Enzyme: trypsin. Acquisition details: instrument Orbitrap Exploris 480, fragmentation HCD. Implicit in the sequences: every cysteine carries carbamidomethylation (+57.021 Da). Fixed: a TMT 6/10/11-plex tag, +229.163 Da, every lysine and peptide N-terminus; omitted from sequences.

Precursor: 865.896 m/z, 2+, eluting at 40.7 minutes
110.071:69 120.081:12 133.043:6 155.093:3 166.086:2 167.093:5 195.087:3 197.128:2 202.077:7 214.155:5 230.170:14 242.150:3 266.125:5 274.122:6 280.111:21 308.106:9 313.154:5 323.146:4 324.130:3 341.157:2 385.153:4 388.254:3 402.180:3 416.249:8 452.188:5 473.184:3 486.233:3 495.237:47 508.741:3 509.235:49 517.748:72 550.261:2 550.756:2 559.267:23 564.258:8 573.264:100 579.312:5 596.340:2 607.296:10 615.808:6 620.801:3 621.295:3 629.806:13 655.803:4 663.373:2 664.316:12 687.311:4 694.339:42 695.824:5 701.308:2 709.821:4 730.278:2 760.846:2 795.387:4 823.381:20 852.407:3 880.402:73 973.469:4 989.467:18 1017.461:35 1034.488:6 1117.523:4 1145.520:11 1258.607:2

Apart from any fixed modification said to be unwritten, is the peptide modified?
No, there is none to report.

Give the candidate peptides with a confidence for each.
WYDEGHQICFF [99%]

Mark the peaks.
- 166.09: y1+
- 313.15: y2+
- 473.18: y3+
- 416.25: b1+
- 579.31: b2+
- 694.34: b3+
- 823.38: b4+
- 880.40: b5+
- 1017.46: b6+
- 509.24: b6++
- 1145.52: b7+
- 573.26: b7++
- 1258.61: b8+
- 629.81: b8++
- 709.82: b9++
- 564.26: b7-H2O++
- 620.80: b8-H2O++
- 621.30: b8-NH3++
- 701.31: b9-NH3++
- 388.25: a1+
- 795.39: a4+
- 852.41: a5+
- 989.47: a6+
- 1117.52: a7+
- 167.09: int. GH-CO
- 195.09: int. GH
- 214.16: int. QI-CO
- 242.15: int. QI
- 266.13: int. HQ
- 274.12: int. IC
- 280.11: int. CF-CO
- 308.11: int. CF
- 323.15: int. GHQ
- 324.13: int. EGH
- 402.18: int. QIC
- 452.19: int. EGHQ
- 110.07: immonium H
- 120.08: immonium F
- 133.04: immonium C(cam)
- 230.17: intact tag

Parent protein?
Phosphoheptose isomerase (EG352_22690, A0A1Z3VY43, Chryseobacterium indologenes), residues 56 to 66 (other genes whose proteins hold it: 4).